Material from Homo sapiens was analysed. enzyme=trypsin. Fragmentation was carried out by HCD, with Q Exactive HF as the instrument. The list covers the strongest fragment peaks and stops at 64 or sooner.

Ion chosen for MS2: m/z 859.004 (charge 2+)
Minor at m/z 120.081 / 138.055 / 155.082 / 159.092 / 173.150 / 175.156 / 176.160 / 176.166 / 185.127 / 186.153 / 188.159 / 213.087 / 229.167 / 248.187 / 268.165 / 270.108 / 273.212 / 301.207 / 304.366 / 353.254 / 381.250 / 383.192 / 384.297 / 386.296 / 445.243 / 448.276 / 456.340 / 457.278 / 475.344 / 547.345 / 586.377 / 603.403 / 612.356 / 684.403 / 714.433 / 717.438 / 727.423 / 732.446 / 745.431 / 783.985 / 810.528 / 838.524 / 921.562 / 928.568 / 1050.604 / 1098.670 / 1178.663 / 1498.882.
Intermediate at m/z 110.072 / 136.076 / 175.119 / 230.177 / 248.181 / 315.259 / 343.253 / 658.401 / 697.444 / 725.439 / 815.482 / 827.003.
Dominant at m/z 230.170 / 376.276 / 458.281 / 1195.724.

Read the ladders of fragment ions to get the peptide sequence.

The precursor is at m/z 859.004, its charge is 2+, and its neutral mass is 1715.993 Da.

From a start of water plus a proton (19.018), the y ions read from the C-terminal end:
y1 376.276: +357.258 = K(+229.16)
y2 475.344: +99.068 = V
y3 603.403: +128.059 = Q
y4 732.446: +129.043 = E
Step from the final y ion to the whole peptide (MH+): 984.55 = a stretch of undetermined residues

Take a proton (1.007) as the start and read the b series from the N-terminus:
b1 343.253: +342.246 = L/I with the terminal +229.16
b2 458.281: +115.028 = D
b4 612.356: +154.075 = a gap, perhaps G + P
b5 725.439: +113.083 = L/I
b6 838.524: +113.085 = L/I

Across the two ladders, b 838.524 to the complement of y 732.446: 147.04 = M(+15.99)

From these steps alone: (tmt)-LD(154.075 Da)LLM(ox)EQVK(tmt). Read L as L or I.

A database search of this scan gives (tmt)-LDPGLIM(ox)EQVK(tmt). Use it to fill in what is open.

The gap of 154.075 is PG, calculated 154.074.
Calculated mass 1715.990 Da; observed 1715.993 Da.

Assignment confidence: near certain
Marked peaks: cleaved tag 230.170, internal PGL 268.165, internal DPG 270.108, a1 315.259, b1 343.253, y1 376.276, internal PGLI 381.250, internal DPGL 383.192, b2 458.281, y2 475.344, y3-NH3 586.377, y3 603.403, b4 612.356, a5 697.444, y4-H2O 714.433, b5 725.439, y4 732.446, a6 810.528, y5-CH4SO 815.482, p-CH4SO(2+) 827.003, b6 838.524, b7-CH4SO 921.562, y6-CH4SO 928.568, b8-CH4SO 1050.604, y8-CH4SO 1098.670, b9-CH4SO 1178.663, y9-CH4SO 1195.724